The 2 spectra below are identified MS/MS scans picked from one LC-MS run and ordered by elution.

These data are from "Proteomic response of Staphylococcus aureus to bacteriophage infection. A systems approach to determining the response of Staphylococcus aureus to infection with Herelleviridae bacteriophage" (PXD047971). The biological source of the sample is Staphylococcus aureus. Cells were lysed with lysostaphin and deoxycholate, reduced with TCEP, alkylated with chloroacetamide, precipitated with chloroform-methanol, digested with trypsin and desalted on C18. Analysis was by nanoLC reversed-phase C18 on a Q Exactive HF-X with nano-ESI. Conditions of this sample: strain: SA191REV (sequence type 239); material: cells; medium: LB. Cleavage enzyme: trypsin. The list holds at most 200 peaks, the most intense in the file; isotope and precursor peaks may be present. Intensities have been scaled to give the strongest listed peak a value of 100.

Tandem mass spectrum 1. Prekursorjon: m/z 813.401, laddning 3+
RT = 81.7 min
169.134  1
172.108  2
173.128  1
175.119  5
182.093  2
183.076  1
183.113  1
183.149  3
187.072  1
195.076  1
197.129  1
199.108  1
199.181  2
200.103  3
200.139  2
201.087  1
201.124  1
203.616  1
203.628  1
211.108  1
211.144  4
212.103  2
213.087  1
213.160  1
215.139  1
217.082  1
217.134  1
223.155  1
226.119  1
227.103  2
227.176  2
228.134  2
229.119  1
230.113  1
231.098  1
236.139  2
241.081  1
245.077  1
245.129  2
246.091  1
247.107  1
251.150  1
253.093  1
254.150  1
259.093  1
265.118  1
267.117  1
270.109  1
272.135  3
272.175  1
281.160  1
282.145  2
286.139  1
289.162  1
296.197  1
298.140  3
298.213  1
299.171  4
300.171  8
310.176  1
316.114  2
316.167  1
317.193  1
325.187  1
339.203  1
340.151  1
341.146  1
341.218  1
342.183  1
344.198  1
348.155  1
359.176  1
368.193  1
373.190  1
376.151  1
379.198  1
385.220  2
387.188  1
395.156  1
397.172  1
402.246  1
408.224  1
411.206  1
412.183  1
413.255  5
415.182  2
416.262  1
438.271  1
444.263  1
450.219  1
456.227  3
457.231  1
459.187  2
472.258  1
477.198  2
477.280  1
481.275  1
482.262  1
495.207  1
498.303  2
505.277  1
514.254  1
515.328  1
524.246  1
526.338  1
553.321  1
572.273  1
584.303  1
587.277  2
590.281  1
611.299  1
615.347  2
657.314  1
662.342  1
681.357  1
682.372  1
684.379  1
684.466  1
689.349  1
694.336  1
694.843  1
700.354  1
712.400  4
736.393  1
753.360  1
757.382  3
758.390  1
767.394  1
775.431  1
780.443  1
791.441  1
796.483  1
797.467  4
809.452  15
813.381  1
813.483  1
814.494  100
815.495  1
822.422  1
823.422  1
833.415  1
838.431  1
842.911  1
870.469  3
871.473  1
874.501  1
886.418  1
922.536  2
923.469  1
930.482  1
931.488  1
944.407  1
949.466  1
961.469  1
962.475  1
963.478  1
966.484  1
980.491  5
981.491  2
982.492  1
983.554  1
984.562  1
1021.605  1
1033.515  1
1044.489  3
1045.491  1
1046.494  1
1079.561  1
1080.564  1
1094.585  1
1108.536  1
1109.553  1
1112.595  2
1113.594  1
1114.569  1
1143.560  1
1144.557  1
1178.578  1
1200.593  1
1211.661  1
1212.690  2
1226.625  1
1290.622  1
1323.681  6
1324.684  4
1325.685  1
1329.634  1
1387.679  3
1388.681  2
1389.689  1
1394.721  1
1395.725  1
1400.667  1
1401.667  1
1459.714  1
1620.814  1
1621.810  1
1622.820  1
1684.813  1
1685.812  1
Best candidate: QAVPLMNPEAPFVGTGM(+15.99)EHVAAR
ID confidence: 0.90
Peaks accounted for: 172.108: a2, 175.119: y1, 182.093: b2-H2O, 183.076: b2-NH3, 200.103: b2, 281.160: b3-H2O, 282.145: b3-NH3, 298.140: internal PEA, 299.171: b3, 316.167: internal APF, 317.193: y3, 341.146: internal NPE, 342.183: internal PLM, 344.198: internal PFV, 359.176: internal LMN, 379.198: b4-NH3, 412.183: internal NPEA, 416.262: y4, 456.227: internal PLMN, 457.231: internal PLMN M+1, 553.321: y5, 822.422: y8-CH4SO, 823.422: y8-CH4SO M+1, 842.911: y16^2, 886.418: y8, 923.469: y9-CH4SO, 980.491: b9, 981.491: b9 M+1, 982.492: b9 M+2, 1033.515: b10-H2O, 1044.489: y10, 1045.491: y10 M+1, 1046.494: y10 M+2, 1079.561: y11-CH4SO, 1080.564: y11-CH4SO M+1, 1143.560: y11, 1144.557: y11 M+1, 1226.625: y12-CH4SO, 1290.622: y12, 1323.681: y13-CH4SO, 1324.684: y13-CH4SO M+1, 1325.685: y13-CH4SO M+2, 1387.679: y13, 1388.681: y13 M+1, 1389.689: y13 M+2, 1394.721: b13, 1395.725: b13 M+1, 1620.814: y16-CH4SO, 1621.810: y16-CH4SO M+1, 1622.820: y16-CH4SO M+2, 1684.813: y16, 1685.812: y16 M+1
Likely interfering peptide: LLAESFQAGVETAYK, 2+, precursor 813.92. Ions: 227.176: b2, 298.213: b3, 310.176: y2, 482.262: y4, 611.299: y5, 767.394: y7, 838.431: y8, 966.484: y9, 1200.593: y11, 1329.634: y12, 1400.667: y13

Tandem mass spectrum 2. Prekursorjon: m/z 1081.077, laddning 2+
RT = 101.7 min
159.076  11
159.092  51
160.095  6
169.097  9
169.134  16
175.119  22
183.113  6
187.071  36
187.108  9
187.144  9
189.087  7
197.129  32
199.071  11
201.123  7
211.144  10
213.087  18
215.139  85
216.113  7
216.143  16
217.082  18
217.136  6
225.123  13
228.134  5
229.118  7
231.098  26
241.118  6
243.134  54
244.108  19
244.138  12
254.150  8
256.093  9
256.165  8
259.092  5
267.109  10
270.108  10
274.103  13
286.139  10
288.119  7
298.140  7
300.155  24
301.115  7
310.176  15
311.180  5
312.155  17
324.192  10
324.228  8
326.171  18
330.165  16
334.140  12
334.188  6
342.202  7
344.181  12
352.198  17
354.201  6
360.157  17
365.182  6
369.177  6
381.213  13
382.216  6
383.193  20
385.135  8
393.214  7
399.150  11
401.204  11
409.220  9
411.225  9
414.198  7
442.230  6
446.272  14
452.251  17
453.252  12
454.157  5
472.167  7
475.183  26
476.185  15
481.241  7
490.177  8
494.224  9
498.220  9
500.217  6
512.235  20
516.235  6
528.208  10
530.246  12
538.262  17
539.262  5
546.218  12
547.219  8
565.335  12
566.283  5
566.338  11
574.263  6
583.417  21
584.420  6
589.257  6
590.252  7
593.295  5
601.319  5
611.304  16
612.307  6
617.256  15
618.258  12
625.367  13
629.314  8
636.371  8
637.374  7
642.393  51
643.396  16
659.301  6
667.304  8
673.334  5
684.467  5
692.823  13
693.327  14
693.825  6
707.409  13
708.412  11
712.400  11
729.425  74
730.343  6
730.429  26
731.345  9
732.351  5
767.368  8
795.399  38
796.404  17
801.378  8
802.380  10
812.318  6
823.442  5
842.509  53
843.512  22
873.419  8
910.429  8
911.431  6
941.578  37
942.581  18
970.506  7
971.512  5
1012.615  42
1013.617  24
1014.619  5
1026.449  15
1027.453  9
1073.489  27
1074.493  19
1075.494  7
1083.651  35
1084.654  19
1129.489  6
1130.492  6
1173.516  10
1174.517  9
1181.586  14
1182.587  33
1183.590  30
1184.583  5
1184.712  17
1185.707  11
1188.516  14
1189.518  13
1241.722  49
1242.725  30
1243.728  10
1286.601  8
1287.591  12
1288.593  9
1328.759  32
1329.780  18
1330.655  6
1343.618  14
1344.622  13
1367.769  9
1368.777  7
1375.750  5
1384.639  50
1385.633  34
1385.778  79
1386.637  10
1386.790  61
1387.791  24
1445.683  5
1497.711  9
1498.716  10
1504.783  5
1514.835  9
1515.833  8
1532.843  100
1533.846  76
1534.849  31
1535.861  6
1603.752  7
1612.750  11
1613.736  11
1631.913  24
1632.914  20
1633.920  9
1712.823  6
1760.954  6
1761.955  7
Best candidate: GELTEVFGSGTAAVISPVGTLR
ID confidence: 0.99
Peaks accounted for: 159.076: a2, 169.134: internal PV-CO, 175.119: y1, 183.113: internal IS-H2O, 187.071: b2, 197.129: internal PV, 201.123: internal IS, 213.087: internal TE-H2O, 225.123: internal EL-H2O, 229.118: internal EV, 231.098: internal TE, 243.134: internal EL, 244.138: internal EL M+1, 254.150: internal PVG, 300.155: b3, 312.155: internal TEV-H2O, 326.171: internal ELT-H2O, 330.165: internal TEV, 344.181: internal ELT, 383.193: b4-H2O, 401.204: b4, 446.272: y4, 512.235: b5-H2O, 530.246: b5, 601.319: a6, 611.304: b6-H2O, 612.307: b6-H2O M+1, 625.367: y6-NH3, 629.314: b6, 642.393: y6, 643.396: y6 M+1, 712.400: y7-NH3, 729.425: y7, 730.429: y7 M+1, 842.509: y8, 843.512: y8 M+1, 941.578: y9, 942.581: y9 M+1, 1012.615: y10, 1013.617: y10 M+1, 1014.619: y10 M+2, 1083.651: y11, 1084.654: y11 M+1, 1241.722: y13, 1242.725: y13 M+1, 1243.728: y13 M+2, 1328.759: y14, 1367.769: y15-H2O, 1368.777: y15-H2O M+1, 1385.778: y15, 1386.790: y15 M+1, 1387.791: y15 M+2, 1514.835: y16-H2O, 1515.833: y16-H2O M+1, 1532.843: y16, 1533.846: y16 M+1, 1534.849: y16 M+2, 1535.861: y16 M+3, 1631.913: y17, 1632.914: y17 M+1, 1633.920: y17 M+2, 1760.954: y18, 1761.955: y18 M+1
Likely interfering peptide: TIHEGTGAGSDFLGWVDLPVDYDKEEFSR, 3+, precursor 1080.84. Ions: 215.139: b2, 352.198: b3, 409.220: y3, 481.241: b4, 538.262: b5, 667.304: y5, 767.368: b8, 795.399: y6, 910.429: y7, 1026.449: b11, 1073.489: y8, 1173.516: b12, 1188.516: y9, 1286.601: b13, 1287.591: y10, 1343.618: b14, 1384.639: y11, 1612.750: y13